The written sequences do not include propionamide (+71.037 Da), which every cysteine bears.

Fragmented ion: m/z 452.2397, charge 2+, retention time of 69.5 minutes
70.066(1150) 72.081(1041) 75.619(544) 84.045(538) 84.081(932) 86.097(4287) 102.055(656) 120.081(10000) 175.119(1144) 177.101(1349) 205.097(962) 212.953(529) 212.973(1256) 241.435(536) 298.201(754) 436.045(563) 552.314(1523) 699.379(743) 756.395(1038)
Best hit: FGFTYLR
Match confidence: fairly high
Formula: C45H62N10O10
Precursor mass error: -0.2 ppm
Share of listed intensity explained: 71%
Cleavages seen: 4 of 6
Source protein: Phospholipid-transporting ATPase (ATP11A, A0A3Q1M9T8)
Protein positions: 522-528
Organism: Bos taurus
Measured neutral mass: 902.465 Da
Residues the ladder does not order: T4-L6
Peak identities:
70.066(1150)[unassigned] 72.081(1041)[unassigned] 75.619(544)[unassigned] 84.045(538)[unassigned] 84.081(932)[unassigned] 86.097(4287)[L/I immonium] 102.055(656)[unassigned] 120.081(10000)[F immonium] 175.119(1144)[y1+] 177.101(1349)[a2+] 205.097(962)[b2+] 212.953(529)[unassigned] 212.973(1256)[unassigned] 241.435(536)[unassigned] 298.201(754)[unassigned] 436.045(563)[unassigned] 552.314(1523)[y4+] 699.379(743)[y5+] 756.395(1038)[y6+]

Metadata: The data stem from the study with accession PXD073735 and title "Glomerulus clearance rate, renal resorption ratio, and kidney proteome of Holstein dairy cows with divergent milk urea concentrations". This sample is of Bos taurus origin. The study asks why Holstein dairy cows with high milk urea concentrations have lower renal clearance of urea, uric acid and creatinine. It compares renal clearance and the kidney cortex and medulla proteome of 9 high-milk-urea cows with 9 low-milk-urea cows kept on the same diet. Sample conditions: strain: German Holstein; material: kidney cortex and medulla; medium: total mixed ration, 15% crude protein. Peptides were generated by digestion with trypsin. What were the spectra measured on? Q Exactive HF.